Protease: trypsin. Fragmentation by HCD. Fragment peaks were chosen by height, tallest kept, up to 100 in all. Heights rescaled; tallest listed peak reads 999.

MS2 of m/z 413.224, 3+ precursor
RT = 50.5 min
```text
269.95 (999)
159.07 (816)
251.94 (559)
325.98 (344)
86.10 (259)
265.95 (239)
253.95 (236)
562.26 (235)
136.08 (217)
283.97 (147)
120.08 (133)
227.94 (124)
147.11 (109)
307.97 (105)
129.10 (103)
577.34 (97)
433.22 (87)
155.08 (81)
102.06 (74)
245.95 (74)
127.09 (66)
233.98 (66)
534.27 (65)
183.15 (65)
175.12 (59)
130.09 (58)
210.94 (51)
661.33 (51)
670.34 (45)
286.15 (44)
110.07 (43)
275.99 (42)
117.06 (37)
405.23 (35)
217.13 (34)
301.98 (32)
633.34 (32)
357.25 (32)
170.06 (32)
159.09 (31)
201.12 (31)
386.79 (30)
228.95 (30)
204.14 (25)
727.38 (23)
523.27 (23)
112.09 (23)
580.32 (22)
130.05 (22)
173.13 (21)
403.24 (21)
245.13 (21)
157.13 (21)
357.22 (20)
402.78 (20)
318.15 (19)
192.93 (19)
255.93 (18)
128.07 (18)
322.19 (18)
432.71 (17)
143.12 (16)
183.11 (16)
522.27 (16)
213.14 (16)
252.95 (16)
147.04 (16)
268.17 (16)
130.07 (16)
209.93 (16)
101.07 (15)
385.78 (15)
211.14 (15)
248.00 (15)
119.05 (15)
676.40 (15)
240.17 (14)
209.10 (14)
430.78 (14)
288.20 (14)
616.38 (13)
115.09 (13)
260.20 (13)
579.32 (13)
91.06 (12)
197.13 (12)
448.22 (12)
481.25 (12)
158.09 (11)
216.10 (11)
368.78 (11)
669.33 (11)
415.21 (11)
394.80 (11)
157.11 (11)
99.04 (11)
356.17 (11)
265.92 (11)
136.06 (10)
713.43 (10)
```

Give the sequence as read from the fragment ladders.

The neutral mass is 1236.650 Da for the 3+ precursor at m/z 413.224.

y ladder (C-terminus first), start = water + proton (19.018):
y1 147.11: +128.09 = K
y2 260.20: +113.09 = L/I
y3 357.25: +97.05 = P
y5 577.34: +220.09 = a gap consistent with G + Y
y6 676.40: +99.06 = V
Delta (MH+ - last y): 561.26 = a gap, left open

With a proton (1.007) as the starting point, the b ladder from the N-terminus reads:
b2 286.15: +285.14 = a gap consistent with E + R, or V + W
b3 433.22: +147.07 = F
b4 562.26: +129.04 = E
b5 661.33: +99.07 = V

That gives [285.14]FEV[220.09]PLK; these steps do not settle the rest. L is written for L/I.

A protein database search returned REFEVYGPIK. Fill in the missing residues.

- RE: calculated 285.144, observed 285.14
- YG: calculated 220.085, observed 220.09
The peptide's calculated mass is 1236.650 Da.

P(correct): 99%
Assignments:
y1 +K	147.11
y2 +I	260.20
y3 +P	357.25
y5 +YG	577.34
y6 +V	676.40
b2 +RE	286.15
b3 +F	433.22
b4 +E	562.26
b5 +V	661.33
y1-H2O	129.10
y1-NH3	130.09
b3-H2O	415.21
a3	405.23
a4	534.27
a5	633.34
internal GPI	268.17
internal YGP	318.15
Imm-L/I	86.10
Imm-E	102.06
Imm-R-NH3	112.09
Imm-F	120.08
Imm-Y	136.08